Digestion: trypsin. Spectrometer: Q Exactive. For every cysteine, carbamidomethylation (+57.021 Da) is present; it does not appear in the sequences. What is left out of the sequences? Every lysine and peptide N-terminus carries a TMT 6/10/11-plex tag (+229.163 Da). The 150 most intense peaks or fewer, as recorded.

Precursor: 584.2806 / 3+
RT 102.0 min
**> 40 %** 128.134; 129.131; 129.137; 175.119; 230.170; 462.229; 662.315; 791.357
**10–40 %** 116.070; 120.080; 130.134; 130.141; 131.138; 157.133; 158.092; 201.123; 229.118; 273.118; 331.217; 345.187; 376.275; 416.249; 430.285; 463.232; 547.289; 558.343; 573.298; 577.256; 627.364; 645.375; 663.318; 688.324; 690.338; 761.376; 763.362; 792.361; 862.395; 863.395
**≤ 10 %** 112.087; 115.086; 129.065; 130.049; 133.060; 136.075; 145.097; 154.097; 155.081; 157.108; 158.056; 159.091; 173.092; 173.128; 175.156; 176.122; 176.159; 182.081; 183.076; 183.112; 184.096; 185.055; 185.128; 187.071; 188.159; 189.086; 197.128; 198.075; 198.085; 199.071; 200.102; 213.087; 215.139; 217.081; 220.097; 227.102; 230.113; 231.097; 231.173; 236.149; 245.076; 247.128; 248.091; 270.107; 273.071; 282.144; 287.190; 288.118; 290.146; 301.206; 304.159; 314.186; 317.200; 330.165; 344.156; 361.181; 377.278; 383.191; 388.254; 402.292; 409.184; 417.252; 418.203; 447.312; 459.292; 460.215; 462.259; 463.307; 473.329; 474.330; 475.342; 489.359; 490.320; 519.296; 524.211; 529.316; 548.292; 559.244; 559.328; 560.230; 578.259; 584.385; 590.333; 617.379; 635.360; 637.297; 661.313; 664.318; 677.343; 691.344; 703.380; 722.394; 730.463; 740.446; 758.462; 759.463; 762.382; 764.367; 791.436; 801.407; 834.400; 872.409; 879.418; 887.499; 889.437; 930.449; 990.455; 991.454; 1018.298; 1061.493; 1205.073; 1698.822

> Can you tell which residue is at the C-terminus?
Arginine, written R.

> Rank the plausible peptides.
WMDEAQALDTADR
How sure: confident, 99%

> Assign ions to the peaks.
112.087 imm R-NH3, 128.134 reporter ion, 129.131 reporter ion, 129.137 reporter ion, 130.134 reporter ion, 130.141 reporter ion, 131.138 reporter ion, 145.097 TA-CO internal, 155.081 TA-H2O internal, 157.108 y1-H2O, 157.133 AL-CO internal, 158.092 y1-NH3, 159.091 imm W, 173.092 TA internal, 175.119 y1, 176.122 y1 M+1, 185.128 AL internal, 187.071 AD internal, 189.086 DT-CO internal, 199.071 DT-H2O internal, 200.102 AQ internal, 201.123 LD-CO internal, 217.081 DT internal, 229.118 LD internal, 230.170 intact tag, 231.173 intact tag M+1, 245.076 DE internal, 270.107 DTA-H2O internal, 273.118 y2-NH3, 288.118 DTA internal, 290.146 y2, 330.165 LDT internal, 344.156 y3-NH3, 361.181 y3, 388.254 a1, 416.249 b1, 417.252 b1 M+1, 462.229 y4, 463.232 y4 M+1, 519.296 a2, 547.289 b2, 548.292 b2 M+1, 559.244 y5-H2O, 560.230 y5-NH3, 577.256 y5, 578.259 y5 M+1, 662.315 b3, 663.318 b3 M+1, 664.318 b3 M+2, 690.338 y6, 691.344 y6 M+1, 761.376 y7, 762.382 y7 M+1, 763.362 a4, 764.367 a4 M+1, 791.357 b4, 792.361 b4 M+1, 834.400 a5, 862.395 b5, 863.395 b5 M+1, 872.409 y8-NH3, 889.437 y8, 990.455 b6, 991.454 b6 M+1, 1061.493 b7

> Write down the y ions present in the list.
y1, y2, y3, y4, y5, y6, y7 and y8.